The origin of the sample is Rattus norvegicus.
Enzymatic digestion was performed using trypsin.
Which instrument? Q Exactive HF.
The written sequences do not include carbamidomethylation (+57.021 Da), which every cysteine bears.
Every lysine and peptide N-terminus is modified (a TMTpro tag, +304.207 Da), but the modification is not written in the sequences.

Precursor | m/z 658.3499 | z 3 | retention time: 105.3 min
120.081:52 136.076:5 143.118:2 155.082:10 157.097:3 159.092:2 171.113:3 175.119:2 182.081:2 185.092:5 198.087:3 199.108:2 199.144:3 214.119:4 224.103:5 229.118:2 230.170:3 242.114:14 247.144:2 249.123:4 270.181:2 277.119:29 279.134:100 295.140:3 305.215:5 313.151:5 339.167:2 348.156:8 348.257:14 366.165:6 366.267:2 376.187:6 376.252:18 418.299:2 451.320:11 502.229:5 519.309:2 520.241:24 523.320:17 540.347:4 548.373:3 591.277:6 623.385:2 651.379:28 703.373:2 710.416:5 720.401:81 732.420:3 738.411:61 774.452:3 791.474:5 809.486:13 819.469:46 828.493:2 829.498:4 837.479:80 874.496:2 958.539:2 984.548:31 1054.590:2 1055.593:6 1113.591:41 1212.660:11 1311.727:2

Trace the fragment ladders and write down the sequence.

Precursor (3+) at m/z 658.3499: neutral mass 1972.028 Da.

y-ion series, C-terminus onward, starting at 19.018 (water plus a proton):
y1 182.081: +163.063 = Y
y2 279.134: +97.053 = P
y3 366.165: +87.031 = S
y5 520.241: +154.076 = a gap (could be G + P, in either order)
y6 591.277: +71.036 = A
Between the last y ion and the whole peptide (MH+): 1381.76 = residues left unassigned

b ladder (N-terminus first), start = proton (1.007):
b1 376.252: +375.245 = A with the terminal +304.21
b2 523.320: +147.068 = F
b3 651.379: +128.059 = Q
b4 738.411: +87.032 = S
b5 837.479: +99.068 = V
b6 984.548: +147.069 = F
b7 1113.591: +129.043 = E
b8 1212.660: +99.069 = V
b9 1311.727: +99.067 = V

From b 1311.727, y 591.277 and the neutral mass: 71.04 = A

The steps fix AFQSVFEVVAA[gap 154.076]SPY, where a mass stands for residues that they leave open.

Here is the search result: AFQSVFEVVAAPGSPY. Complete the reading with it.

154.076: PG, 154.074 by calculation
Whole peptide: calculated 1972.027 Da, measured 1972.028.

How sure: very strong
Ion assignments: y2 279.134; b4-H2O 720.401; b5 837.479; b4 738.411; Imm-F 120.081; b5-H2O 819.469; b7 1113.591; b6 984.548; FE internal 277.119; b3 651.379; y5 520.241; b1 376.252; b2 523.320; PGS internal 242.114; a1 348.257; a5 809.486; b8 1212.660; PG internal 155.082; y3-H2O 348.156; VFE internal 376.187; y3 366.165; y6 591.277; APGS internal 313.151; PGS-H2O internal 224.103; a4 710.416; SP internal 185.092; cleaved tag 305.215; Imm-Y 136.076; y5-H2O 502.229; FE-CO internal 249.123; SP-CO internal 157.097; VV internal 199.144; VA internal 171.113; y1 182.081; VVA internal 270.181; PGSP internal 339.167; EV internal 229.118; b9 1311.727; VF internal 247.144; VA-CO internal 143.118; a3 623.385